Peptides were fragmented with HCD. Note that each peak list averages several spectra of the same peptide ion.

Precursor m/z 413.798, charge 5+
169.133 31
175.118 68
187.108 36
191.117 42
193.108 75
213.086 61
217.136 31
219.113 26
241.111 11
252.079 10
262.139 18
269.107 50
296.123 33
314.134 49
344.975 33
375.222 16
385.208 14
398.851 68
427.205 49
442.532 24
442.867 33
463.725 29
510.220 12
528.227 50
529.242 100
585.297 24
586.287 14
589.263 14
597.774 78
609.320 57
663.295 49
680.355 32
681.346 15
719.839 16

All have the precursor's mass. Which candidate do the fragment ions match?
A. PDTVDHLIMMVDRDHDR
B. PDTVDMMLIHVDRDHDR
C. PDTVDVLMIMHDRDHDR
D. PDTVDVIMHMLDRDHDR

Candidate D.

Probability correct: 0.99
Explained peaks:
- 175.118: y1
- 213.086: b2
- 241.111: int. MH-CO
- 269.107: int. MH
- 296.123: b3-H2O
- 314.134: b3
- 398.851: y9+++
- 427.205: y3
- 442.532: y10+++
- 442.867: y10+++ isotope
- 463.725: y7++
- 510.220: b5-H2O
- 528.227: b5
- 529.242: y8++
- 589.263: y9-NH3++
- 597.774: y9++
- 663.295: y10++
- 719.839: y11++